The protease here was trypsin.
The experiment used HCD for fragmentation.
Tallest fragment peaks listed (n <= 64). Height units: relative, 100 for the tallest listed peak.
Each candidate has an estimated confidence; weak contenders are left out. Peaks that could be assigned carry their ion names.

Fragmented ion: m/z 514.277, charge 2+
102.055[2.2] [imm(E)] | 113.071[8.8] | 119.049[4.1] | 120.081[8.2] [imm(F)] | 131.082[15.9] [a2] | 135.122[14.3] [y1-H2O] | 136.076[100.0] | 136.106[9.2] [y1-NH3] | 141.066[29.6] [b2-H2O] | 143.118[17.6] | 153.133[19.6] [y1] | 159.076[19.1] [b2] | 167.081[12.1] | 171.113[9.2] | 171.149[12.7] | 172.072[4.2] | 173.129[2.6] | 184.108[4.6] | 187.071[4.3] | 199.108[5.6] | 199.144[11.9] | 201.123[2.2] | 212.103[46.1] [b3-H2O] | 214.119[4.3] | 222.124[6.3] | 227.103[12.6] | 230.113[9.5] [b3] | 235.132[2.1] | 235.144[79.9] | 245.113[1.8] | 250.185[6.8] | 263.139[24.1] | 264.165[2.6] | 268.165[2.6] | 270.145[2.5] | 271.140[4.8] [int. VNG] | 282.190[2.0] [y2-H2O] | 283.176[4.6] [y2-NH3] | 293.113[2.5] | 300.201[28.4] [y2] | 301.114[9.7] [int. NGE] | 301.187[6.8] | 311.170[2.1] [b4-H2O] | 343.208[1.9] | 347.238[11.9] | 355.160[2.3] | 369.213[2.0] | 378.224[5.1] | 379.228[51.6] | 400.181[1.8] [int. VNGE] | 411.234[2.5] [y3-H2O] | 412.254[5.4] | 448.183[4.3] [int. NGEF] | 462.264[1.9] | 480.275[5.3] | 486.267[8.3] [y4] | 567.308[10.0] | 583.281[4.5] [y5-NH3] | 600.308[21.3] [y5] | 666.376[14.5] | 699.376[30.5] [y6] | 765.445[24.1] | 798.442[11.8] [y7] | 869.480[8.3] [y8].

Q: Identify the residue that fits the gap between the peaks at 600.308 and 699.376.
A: Between the peaks lies a gap of 99.068, matching valine (V), for which the residue mass is 99.068.

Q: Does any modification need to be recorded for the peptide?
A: Yes, the peptide carries a heavy SILAC label on K10.

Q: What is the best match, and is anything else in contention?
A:
  GTAVVNGEFK(+6.02) (0.90)